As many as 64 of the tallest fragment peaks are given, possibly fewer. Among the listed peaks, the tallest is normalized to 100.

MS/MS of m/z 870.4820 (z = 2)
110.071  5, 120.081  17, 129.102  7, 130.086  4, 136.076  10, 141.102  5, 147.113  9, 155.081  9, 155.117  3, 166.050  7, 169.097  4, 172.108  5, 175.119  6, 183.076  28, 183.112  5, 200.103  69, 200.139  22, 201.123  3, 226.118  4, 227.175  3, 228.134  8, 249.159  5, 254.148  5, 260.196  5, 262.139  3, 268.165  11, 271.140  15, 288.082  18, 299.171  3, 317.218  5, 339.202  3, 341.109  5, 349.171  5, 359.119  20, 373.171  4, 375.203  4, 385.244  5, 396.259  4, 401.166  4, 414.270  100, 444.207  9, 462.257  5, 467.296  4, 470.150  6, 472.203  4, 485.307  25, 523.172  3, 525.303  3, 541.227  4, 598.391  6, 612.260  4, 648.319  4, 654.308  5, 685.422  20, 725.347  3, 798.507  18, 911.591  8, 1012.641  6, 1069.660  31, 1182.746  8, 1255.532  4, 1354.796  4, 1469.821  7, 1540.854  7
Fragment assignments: {"147.113": "y1", "260.196": "y2", "317.218": "y3", "414.270": "y4", "485.307": "y5", "598.391": "y6", "685.422": "y7", "798.507": "y8", "911.591": "y9", "1012.641": "y10", "1069.660": "y11", "1182.746": "y12", "1354.796": "y14", "1469.821": "y15", "1540.854": "y16", "200.103": "b2", "271.140": "b3", "129.102": "y1-18", "130.086": "y1-17", "396.259": "y4-18", "183.076": "b2-17", "172.108": "a2", "141.102": "internal-AP-28", "155.081": "internal-PG", "169.097": "internal-AP", "183.112": "internal-IS-18", "201.123": "internal-IS", "226.118": "internal-APG", "227.175": "internal-II", "268.165": "internal-PGL", "288.082": "internal-N(+0.98)GD", "339.202": "internal-LAPG", "359.119": "internal-AN(+0.98)GD", "385.244": "internal-IGTI", "401.166": "internal-N(+0.98)GDI"}
Sequences that fit:
1. AQAN(+0.98)GDIGTIISLAPGLK (almost certain, 99%)
Modifications: deamidation on N4; Calculated monoisotopic mass: 1738.9465 Da; Matched intensity: 74%; Cleavages seen: 15 of 17; Protein: Superoxide dismutase (SFRICE_015877, A0A2H1WY53); Neutral mass: 1738.949 Da

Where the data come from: Species listed for the study: Spodoptera frugiperda and Trichoplusia ni. Sample conditions: strain: Sf21; material: cells; extract: tryptic peptides, high pH reversed-phase prefractionated; method: MaxQuant Andromeda peak list, HCD FTMS. Digested with trypsin. Processing: isotope clusters collapsed and converted to charge 1; other peaks left as measured.